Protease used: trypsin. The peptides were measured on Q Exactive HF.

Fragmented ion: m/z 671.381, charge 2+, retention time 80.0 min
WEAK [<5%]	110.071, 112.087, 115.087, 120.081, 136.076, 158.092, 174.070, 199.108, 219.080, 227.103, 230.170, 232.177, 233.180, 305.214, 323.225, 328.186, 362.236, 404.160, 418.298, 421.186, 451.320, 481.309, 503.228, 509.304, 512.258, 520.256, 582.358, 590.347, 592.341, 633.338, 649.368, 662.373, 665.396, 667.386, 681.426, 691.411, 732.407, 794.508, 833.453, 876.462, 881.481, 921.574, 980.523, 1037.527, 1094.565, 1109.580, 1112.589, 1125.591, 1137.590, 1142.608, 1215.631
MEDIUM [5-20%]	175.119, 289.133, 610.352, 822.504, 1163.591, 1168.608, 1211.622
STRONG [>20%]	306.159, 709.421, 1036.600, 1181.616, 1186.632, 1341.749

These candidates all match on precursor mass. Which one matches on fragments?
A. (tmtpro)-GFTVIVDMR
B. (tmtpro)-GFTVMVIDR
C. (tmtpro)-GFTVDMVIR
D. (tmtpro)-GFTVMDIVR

A, which is (tmtpro)-GFTVIVDMR.

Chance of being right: 99%
Peaks accounted for: 306.16: y2; 1341.75: precursor; 1036.60: b7; 709.42: b4; 175.12: y1; 822.50: b5; 610.35: b3; 289.13: y2-17; 509.30: b2; 921.57: b6; 158.09: y1-17; 362.24: b1; 681.43: a4; 305.21: tag ion; 691.41: b4-18; 120.08: Imm-F; 404.16: y3-17; 833.45: y7; 421.19: y3; 633.34: y5; 481.31: a2; 980.52: y8; 592.34: b3-18; 662.37: precursor-18(2+); 732.41: y6; 112.09: Imm-R-17; 328.19: int. IVD; 582.36: a3; 503.23: y4-17; 520.26: y4; 794.51: a5